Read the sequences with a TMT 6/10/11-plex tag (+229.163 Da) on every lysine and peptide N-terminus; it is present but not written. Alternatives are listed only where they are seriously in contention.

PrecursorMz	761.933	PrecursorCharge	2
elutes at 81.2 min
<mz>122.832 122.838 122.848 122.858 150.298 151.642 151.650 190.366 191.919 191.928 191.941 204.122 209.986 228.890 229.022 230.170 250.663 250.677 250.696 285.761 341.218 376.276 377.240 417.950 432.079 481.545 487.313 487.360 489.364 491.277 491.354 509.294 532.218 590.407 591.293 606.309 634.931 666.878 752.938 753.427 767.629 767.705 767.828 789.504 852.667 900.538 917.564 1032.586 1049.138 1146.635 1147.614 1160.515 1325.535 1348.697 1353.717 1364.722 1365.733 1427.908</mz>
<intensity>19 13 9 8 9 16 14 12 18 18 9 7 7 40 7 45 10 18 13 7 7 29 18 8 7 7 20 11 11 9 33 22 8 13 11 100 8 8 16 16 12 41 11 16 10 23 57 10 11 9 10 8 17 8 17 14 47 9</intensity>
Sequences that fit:
1. FNN[+0.9840]QGAATLK: confident, 99%
PTMs: deamidation on N3
Elemental formula: C62[13C]8H113N15[15N]2O20
Calculated mass: 1521.8557 Da
Intensity explained: 39%
Bonds covered: 7 of 9
Residues the ladder does not order: G5-A7
Explained peaks: 606.309 [b3], 917.564 [y7], 230.170 [intact tag], 376.276 [y1], 900.538 [y7-NH3], 377.240 [b1], 789.504 [y6], 752.938 [p-H2O 2+], 753.427 [p-NH3 2+], 590.407 [y3], 489.364 [y2], 1032.586 [y8], 1147.614 [b9], 491.277 [b2], 1146.635 [y9]

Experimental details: The specimen is from Lacticaseibacillus rhamnosus. Protein cleavage by trypsin. Frag. method: HCD.